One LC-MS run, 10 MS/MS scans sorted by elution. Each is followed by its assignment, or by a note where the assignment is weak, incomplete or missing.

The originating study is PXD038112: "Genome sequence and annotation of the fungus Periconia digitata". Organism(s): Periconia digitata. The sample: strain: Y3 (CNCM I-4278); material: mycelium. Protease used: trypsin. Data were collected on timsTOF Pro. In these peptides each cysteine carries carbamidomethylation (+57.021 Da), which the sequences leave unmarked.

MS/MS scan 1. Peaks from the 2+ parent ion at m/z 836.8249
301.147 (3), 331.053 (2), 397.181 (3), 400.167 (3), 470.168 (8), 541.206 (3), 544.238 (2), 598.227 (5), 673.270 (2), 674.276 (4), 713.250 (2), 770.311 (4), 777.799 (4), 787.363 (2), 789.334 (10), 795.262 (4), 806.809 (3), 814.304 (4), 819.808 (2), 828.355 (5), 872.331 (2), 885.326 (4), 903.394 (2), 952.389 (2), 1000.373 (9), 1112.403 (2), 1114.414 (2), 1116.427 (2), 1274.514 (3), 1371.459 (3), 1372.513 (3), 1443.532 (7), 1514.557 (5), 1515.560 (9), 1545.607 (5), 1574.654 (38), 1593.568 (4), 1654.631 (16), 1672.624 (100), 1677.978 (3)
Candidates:
1. SAAANEEDATDGAS(+79.97)QR [95%]
Mods: phosphorylation on S14
Ion assignments:
m/z 301.147: b4
m/z 397.181: b5-18
m/z 470.168: y3
m/z 541.206: y4
m/z 544.238: b6
m/z 598.227: y5
m/z 673.270: b7
m/z 713.250: y6
m/z 787.363: y8-98
m/z 814.304: y7
m/z 885.326: y8
m/z 1000.373: y9
m/z 1112.403: y10-17
m/z 1114.414: b12-18
m/z 1274.514: y12-98
m/z 1372.513: y12
m/z 1443.532: y13
m/z 1514.557: y14
m/z 1515.560: y14 iso1
m/z 1672.624: precursor

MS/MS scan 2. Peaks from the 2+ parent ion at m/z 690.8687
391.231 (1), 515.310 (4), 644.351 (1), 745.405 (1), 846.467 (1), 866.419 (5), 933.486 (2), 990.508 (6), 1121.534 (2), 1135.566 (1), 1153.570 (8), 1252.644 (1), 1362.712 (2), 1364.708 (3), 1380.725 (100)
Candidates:
1. KVYGSTTEPSALK [99%]
Mods: none
Ion assignments:
m/z 391.231: b3
m/z 515.310: y5
m/z 644.351: y6
m/z 745.405: y7
m/z 846.467: y8
m/z 866.419: b8
m/z 933.486: y9
m/z 990.508: y10
m/z 1121.534: b11
m/z 1135.566: y11-18
m/z 1153.570: y11
m/z 1252.644: y12
m/z 1380.725: precursor

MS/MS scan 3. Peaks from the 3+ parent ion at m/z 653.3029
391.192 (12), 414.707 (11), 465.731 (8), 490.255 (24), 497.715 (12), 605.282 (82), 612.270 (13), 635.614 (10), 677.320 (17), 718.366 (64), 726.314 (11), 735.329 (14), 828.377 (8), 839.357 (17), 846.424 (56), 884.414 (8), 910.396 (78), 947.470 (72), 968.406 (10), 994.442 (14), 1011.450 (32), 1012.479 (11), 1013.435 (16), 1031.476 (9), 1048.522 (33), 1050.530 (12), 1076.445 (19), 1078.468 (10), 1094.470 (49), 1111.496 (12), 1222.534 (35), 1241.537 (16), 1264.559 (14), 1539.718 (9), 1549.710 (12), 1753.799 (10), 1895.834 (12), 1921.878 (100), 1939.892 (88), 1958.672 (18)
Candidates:
1. SVHGASADNATTQIDVSER [90%]
Mods: none
Ion assignments:
m/z 391.192: y3
m/z 414.707: y7-18^2
m/z 465.731: y8-17^2
m/z 490.255: y4
m/z 497.715: b11-17^2
m/z 605.282: y5
m/z 612.270: b13-17^2
m/z 677.320: b14^2
m/z 718.366: y6
m/z 726.314: b15-17^2
m/z 839.357: b9
m/z 846.424: y7
m/z 910.396: b10
m/z 947.470: y8
m/z 1011.450: b11
m/z 1031.476: y9-17
m/z 1048.522: y9
m/z 1094.470: b12-18
m/z 1222.534: b13-18
m/z 1549.710: b16-18
m/z 1753.799: y17-18

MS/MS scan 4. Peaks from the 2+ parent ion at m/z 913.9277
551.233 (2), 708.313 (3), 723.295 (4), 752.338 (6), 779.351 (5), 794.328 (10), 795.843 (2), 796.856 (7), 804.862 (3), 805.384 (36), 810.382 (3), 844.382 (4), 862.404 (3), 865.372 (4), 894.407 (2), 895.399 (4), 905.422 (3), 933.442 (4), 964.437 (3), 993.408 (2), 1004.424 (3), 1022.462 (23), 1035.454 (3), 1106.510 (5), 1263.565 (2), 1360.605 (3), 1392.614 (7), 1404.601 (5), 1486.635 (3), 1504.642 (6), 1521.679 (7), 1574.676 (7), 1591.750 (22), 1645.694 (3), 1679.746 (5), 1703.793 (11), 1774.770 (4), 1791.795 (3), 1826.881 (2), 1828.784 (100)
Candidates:
1. HPANTSTNAQPDSTVSLS [60%]
Ion assignments:
m/z 752.338: b15-18^2
m/z 795.843: b16-18^2
m/z 804.862: b16^2
m/z 805.384: y8
m/z 894.407: b9
m/z 905.422: precursor-17^2
m/z 933.442: y9
m/z 1022.462: b10
m/z 1404.601: b14-18
m/z 1504.642: b15-17
m/z 1521.679: b15
m/z 1703.793: b17-18

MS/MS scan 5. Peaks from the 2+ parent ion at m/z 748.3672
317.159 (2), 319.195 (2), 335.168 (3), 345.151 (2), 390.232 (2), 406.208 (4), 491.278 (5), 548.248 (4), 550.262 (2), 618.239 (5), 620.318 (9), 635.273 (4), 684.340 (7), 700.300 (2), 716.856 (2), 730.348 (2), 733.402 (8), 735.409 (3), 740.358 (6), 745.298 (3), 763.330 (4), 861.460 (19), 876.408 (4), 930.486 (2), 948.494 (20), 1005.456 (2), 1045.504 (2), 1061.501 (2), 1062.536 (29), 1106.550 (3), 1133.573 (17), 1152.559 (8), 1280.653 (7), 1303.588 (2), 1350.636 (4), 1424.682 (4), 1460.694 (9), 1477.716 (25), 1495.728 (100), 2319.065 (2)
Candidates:
1. AGSFANSQLETAATK [99%]
Mods: none
Ion assignments:
m/z 319.195: y3
m/z 345.151: b4-18
m/z 390.232: y4
m/z 491.278: y5
m/z 548.248: b6
m/z 618.239: b7-17
m/z 620.318: y6
m/z 635.273: b7
m/z 684.340: y13^2
m/z 733.402: y7
m/z 763.330: b8
m/z 861.460: y8
m/z 876.408: b9
m/z 930.486: y9-18
m/z 948.494: y9
m/z 1005.456: b10
m/z 1045.504: y10-17
m/z 1062.536: y10
m/z 1133.573: y11
m/z 1280.653: y12
m/z 1350.636: y13-17
m/z 1424.682: y14
m/z 1495.728: precursor

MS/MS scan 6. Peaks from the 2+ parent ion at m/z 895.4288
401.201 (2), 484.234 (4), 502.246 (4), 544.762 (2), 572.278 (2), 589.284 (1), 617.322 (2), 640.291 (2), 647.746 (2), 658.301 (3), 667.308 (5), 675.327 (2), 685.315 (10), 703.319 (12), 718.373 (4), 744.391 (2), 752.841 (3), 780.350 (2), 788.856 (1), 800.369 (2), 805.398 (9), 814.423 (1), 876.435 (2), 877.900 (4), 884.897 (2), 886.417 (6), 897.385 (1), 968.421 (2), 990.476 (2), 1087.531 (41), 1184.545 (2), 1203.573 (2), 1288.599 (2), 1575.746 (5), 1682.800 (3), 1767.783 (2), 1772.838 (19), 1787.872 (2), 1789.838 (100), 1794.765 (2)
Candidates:
1. TLADTSNPNASTEELAR [99%]
Mods: none
Ion assignments:
m/z 401.201: b4
m/z 484.234: b5-18
m/z 502.246: b5
m/z 589.284: b6
m/z 617.322: y5
m/z 675.327: a7
m/z 685.315: b7-18
m/z 703.319: b7
m/z 718.373: y6
m/z 752.841: y14^2
m/z 800.369: b8
m/z 805.398: y7
m/z 876.435: y8
m/z 886.417: precursor-18^2
m/z 897.385: b9-17
m/z 968.421: b10-17
m/z 990.476: y9
m/z 1087.531: y10
m/z 1184.545: y11-17
m/z 1288.599: y12
m/z 1789.838: precursor

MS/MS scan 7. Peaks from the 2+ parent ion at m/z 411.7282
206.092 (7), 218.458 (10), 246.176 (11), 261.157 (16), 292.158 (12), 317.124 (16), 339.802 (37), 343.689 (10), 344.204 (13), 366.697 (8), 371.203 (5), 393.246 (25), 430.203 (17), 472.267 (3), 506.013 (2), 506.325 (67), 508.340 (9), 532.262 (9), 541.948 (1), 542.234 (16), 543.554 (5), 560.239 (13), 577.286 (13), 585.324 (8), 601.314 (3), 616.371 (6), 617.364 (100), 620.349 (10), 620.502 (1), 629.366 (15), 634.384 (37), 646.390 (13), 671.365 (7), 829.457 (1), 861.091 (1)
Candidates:
1. GMQIFVK [98%]
Mods: none
Ion assignments:
m/z 246.176: y2
m/z 261.157: int. IF
m/z 317.124: b3
m/z 393.246: y3
m/z 430.203: b4
m/z 506.325: y4
m/z 560.239: b5-17
m/z 617.364: y5-17
m/z 634.384: y5

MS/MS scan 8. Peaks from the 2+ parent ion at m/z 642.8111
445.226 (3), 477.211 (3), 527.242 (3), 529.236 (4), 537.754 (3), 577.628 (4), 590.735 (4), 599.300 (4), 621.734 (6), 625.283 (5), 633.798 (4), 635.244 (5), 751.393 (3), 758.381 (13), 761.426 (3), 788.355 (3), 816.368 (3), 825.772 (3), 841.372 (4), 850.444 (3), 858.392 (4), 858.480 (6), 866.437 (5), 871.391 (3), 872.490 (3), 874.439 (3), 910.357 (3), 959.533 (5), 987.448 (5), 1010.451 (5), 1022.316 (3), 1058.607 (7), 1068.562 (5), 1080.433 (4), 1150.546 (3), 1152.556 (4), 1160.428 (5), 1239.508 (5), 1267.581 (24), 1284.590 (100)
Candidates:
1. SPLNDPSFLHTG [75%]
Ion assignments:
m/z 527.242: b5
m/z 599.300: y11^2
m/z 633.798: precursor-18^2
m/z 758.381: y7
m/z 841.372: b8-17
m/z 858.392: b8
m/z 987.448: y9

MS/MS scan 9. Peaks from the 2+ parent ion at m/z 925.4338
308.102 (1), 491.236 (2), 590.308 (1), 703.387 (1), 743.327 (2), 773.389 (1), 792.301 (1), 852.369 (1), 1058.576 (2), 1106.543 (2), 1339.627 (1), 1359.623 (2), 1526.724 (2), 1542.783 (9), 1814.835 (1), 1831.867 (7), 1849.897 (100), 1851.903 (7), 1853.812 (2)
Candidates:
1. CFGPDTNGANLLVDQTK [90%]
Mods: only the fixed ones
Ion assignments:
m/z 308.102: b2
m/z 491.236: y4
m/z 590.308: y5
m/z 703.387: y6
m/z 792.301: b7
m/z 1058.576: y10
m/z 1359.623: b13
m/z 1542.783: y15

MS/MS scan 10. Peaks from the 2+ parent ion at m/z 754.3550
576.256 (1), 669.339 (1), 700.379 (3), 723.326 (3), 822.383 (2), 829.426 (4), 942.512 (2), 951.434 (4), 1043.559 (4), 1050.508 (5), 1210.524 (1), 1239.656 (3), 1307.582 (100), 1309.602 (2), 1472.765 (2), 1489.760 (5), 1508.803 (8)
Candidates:
1. SLPCVEVFDAQDK [99%]
Mods: only the fixed ones
Ion assignments:
m/z 576.256: y5
m/z 723.326: y6
m/z 822.383: y7
m/z 951.434: y8
m/z 1050.508: y9
m/z 1210.524: y10
m/z 1307.582: y11